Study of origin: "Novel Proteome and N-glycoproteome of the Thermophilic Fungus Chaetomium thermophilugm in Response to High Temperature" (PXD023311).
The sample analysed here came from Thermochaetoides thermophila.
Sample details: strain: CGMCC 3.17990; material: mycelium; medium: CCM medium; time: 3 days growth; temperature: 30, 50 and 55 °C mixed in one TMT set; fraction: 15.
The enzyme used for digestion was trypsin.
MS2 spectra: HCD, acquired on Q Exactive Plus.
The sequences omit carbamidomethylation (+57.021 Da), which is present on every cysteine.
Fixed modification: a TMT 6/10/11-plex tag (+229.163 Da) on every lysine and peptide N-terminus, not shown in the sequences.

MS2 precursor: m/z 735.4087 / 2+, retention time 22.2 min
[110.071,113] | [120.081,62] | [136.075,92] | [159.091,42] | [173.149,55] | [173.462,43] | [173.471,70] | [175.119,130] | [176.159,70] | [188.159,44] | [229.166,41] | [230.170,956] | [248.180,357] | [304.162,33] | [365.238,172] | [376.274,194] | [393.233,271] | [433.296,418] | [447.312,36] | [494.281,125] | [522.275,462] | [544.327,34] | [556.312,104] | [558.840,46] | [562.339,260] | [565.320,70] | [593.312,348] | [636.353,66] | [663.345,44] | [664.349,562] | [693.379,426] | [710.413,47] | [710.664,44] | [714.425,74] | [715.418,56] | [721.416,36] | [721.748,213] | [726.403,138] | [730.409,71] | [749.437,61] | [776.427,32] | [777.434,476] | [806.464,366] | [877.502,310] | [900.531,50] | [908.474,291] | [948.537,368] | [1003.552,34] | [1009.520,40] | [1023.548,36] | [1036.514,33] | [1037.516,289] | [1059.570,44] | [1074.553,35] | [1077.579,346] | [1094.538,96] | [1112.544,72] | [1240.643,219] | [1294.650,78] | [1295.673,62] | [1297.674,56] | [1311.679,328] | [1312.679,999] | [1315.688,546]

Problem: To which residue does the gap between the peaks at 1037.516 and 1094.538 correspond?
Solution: The step is 57.022; glycine (G) has residue mass 57.021 and matches it.

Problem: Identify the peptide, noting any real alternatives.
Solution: YEAALMEGK
Conf.: 99%

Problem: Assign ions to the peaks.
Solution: y1 (376.274); y2 (433.296); y3 (562.339); y4 (693.379); y5 (806.464); y6 (877.502); y7 (948.537); y8 (1077.579); b1 (393.233); b2 (522.275); b3 (593.312); b4 (664.349); b5 (777.434); b6 (908.474); b7 (1037.516); b8 (1094.538); y3-H2O (544.327); y8-H2O (1059.570); a1 (365.238); a2 (494.281); a3 (565.320); a4 (636.353); a5 (749.437); a7 (1009.520); prec-H2O 2+ (726.403); imm. Y (136.075); intact tag (230.170)

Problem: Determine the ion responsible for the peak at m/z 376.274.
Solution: The signal at m/z 376.274 corresponds to y1, namely the last residue (K), charge 1+.